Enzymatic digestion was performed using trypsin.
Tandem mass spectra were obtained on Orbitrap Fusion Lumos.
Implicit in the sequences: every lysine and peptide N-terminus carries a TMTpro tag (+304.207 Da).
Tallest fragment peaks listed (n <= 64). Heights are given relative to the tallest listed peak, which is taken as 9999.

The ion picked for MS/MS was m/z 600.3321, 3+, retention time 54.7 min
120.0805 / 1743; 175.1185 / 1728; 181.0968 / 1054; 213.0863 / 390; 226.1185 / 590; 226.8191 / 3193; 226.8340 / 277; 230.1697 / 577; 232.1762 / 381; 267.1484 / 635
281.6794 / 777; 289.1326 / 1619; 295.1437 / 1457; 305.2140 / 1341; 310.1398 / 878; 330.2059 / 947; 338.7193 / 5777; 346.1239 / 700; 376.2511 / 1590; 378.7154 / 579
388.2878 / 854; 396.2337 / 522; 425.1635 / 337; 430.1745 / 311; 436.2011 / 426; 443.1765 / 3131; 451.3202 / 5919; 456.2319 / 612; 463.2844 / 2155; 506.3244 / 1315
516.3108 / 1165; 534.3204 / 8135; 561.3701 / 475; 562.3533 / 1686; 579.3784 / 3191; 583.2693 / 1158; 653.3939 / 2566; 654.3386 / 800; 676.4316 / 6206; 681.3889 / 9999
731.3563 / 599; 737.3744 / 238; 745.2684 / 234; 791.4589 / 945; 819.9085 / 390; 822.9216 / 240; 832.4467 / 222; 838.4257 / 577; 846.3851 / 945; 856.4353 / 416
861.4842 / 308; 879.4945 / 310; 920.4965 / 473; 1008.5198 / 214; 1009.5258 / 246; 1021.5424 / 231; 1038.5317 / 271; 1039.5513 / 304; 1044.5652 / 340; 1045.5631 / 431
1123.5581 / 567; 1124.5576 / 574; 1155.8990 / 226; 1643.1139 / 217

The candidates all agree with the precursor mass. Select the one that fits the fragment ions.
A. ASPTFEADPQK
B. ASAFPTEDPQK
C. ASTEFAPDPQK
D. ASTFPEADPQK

Option B: ASAFPTEDPQK. Matches among the b and y ions: 10 for A, 14 for B, 10 for C and 10 for D.

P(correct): 99%
Identified fragments:
| m/z | ion |
|---|---|
| 451.3202 | y1 |
| 579.3784 | y2 |
| 676.4316 | y3 |
| 338.7193 | y3 2+ |
| 791.4589 | y4 |
| 396.2337 | y4 2+ |
| 920.4965 | y5 |
| 1021.5424 | y6 |
| 376.2511 | b1 |
| 463.2844 | b2 |
| 534.3204 | b3 |
| 681.3889 | b4 |
| 879.4945 | b6 |
| 1123.5581 | b8 |
| 561.3701 | y2-H2O |
| 562.3533 | y2-NH3 |
| 281.6794 | y2-NH3 2+ |
| 330.2059 | y3-NH3 2+ |
| 516.3108 | b3-H2O |
| 861.4842 | b6-H2O |
| 506.3244 | a3 |
| 653.3939 | a4 |
| 213.0863 | internal-DP |
| 226.1185 | internal-PQ |
| 346.1239 | internal-TED |
| 443.1765 | internal-PTED |
| 120.0805 | imm. F |
| 305.2140 | tag ion |
| 1124.5576 | b8 iso1 |